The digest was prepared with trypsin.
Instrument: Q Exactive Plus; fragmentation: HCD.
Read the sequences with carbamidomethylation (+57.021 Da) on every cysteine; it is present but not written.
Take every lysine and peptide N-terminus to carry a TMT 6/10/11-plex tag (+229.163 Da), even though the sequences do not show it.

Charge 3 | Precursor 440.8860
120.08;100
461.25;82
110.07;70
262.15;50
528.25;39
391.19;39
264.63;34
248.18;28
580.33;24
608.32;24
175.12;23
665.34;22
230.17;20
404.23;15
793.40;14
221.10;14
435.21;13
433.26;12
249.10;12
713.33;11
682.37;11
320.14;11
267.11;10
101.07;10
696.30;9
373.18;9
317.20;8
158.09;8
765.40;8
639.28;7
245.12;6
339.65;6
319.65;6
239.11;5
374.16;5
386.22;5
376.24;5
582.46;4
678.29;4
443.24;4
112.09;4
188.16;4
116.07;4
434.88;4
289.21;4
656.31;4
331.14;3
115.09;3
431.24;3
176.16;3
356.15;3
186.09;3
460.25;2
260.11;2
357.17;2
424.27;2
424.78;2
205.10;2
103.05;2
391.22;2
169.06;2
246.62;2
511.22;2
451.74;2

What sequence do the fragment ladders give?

Precursor m/z 440.8860, charge 3+, neutral mass 1319.636 Da.

y series | from C-terminus | start H2O + H+ (19.018):
y1 175.12: +156.10 = R
y2 262.15: +87.03 = S
y3 391.19: +129.04 = E
y4 528.25: +137.06 = H
y5 656.31: +128.06 = Q
y6 713.33: +57.02 = G
From the final y ion to the full peptide (MH+): 607.31 = an unread stretch

Beginning at a proton (1.007), read the b ions from the N-terminus:
b1 317.20: +316.19 = S with the terminal +229.16
b2 404.23: +87.03 = S
b3 461.25: +57.02 = G
b4 608.32: +147.07 = F
b5 665.34: +57.02 = G
b6 793.40: +128.06 = Q

The assignment is SSGFGQHESR, and calculation gives its mass as 1319.642 Da.

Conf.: 0.99
Fragment assignments: {"y1": 175.12, "y2": 262.15, "y3": 391.19, "y4": 528.25, "y4^2": 264.63, "y5": 656.31, "y6": 713.33, "y6^2": 357.17, "b1": 317.20, "b2": 404.23, "b3": 461.25, "b4": 608.32, "b5": 665.34, "b6": 793.40, "y1-17": 158.09, "y2-17": 245.12, "y3-18": 373.18, "y3-17": 374.16, "y4-17": 511.22, "y5-17": 639.28, "y5-18^2": 319.65, "y5-17^2": 320.14, "y6-17": 696.30, "b2-18": 386.22, "b3-18": 443.24, "a1": 289.21, "a2": 376.24, "a3": 433.26, "a4": 580.33, "a6": 765.40, "p-18^3": 434.88, "p-17^3": 435.21, "int(GQ)": 186.09, "int(GF)": 205.10, "int(HE-28)": 239.11, "int(HE-18)": 249.10, "int(HE)": 267.11, "immonium Q": 101.07, "immonium H": 110.07, "immonium R-17": 112.09, "immonium F": 120.08, "whole tag": 230.17}